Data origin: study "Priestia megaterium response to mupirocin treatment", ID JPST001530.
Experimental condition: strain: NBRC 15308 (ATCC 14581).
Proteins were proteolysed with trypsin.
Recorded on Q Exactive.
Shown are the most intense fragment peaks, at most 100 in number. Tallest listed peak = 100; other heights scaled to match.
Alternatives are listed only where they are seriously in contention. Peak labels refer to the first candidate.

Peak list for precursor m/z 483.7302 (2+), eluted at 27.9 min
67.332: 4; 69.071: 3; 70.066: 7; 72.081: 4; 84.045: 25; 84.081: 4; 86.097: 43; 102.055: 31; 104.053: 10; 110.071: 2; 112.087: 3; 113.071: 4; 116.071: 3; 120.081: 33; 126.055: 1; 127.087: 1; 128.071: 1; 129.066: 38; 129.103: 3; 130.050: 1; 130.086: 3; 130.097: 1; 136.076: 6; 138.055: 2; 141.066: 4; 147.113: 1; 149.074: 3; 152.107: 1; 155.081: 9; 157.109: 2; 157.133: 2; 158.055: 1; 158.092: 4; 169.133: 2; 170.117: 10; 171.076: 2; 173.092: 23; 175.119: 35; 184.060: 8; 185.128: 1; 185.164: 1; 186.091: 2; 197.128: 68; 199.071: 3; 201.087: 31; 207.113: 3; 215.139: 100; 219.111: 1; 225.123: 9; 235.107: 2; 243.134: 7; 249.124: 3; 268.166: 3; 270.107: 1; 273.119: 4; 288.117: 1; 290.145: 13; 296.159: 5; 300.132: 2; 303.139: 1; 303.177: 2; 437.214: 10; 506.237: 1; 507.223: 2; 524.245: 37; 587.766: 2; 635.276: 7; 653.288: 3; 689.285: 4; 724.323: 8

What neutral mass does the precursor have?
With 1.00728 as the proton mass, (m/z − 1.00728) × 2 = 965.446 Da.

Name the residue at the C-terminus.
Residue: arginine (R).

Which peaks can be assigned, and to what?
175.12 = y_1 +R, 290.15 = y_2 +D, 437.21 = y_3 +F, 524.25 = y_4 +S, 653.29 = y_5 +E, 724.32 = y_6 +A, 243.13 = b_2 +EI, 157.11 = y_1-18, 158.09 = y_1-17, 273.12 = y_2-17, 506.24 = y_4-18, 507.22 = y_4-17, 635.28 = y_5-18, 225.12 = b_2-18, 296.16 = b_3-18, 102.06 = a_1, 215.14 = a_2, 157.13 = int(IA-28), 173.09 = int(AE-28), 185.13 = int(IA), 201.09 = int(AE), 207.11 = int(SF-28), 235.11 = int(SF), 270.11 = int(AES-18), 288.12 = int(AES), 84.05 = immonium E-18, 86.10 = immonium L/I, 112.09 = immonium R-17, 120.08 = immonium F

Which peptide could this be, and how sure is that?
EIAESFDR
Chance of being right: 0.99

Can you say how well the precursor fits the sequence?
+0.4 ppm, based on a calculated m/z of 483.7300.